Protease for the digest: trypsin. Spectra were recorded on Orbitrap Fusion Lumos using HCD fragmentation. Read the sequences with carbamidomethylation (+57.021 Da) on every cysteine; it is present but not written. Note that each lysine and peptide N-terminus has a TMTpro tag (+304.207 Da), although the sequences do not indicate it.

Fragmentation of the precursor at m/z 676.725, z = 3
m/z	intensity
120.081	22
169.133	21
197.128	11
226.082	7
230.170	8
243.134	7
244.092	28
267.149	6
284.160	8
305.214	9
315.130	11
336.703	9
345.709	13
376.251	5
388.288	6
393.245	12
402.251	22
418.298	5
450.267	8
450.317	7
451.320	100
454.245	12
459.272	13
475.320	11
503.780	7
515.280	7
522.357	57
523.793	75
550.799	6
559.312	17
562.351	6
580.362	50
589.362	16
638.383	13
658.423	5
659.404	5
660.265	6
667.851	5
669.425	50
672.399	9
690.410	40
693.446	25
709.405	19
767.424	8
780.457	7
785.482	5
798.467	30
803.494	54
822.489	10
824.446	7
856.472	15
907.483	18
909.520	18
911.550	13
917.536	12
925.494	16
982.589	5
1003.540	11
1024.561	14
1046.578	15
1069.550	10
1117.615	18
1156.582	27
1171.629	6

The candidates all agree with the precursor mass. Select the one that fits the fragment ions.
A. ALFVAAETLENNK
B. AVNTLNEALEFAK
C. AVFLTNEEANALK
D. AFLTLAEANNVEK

AVNTLNEALEFAK, choice B. Count of matched b and y ions: 2 for A, 14 for B, 3 for C and 3 for D.

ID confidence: 99%
Marked peaks:
120.081,immonium F
226.082,internal NE-H2O
243.134,internal LE
244.092,internal NE
305.214,tag ion
315.130,internal NEA
376.251,b1
451.320,y1
475.320,b2
522.357,y2
589.362,b3
669.425,y3
672.399,b4-H2O
690.410,b4
780.457,y4-H2O
785.482,b5-H2O
798.467,y4
803.494,b5
911.550,y5
917.536,b6
982.589,y6
1046.578,b7
1117.615,b8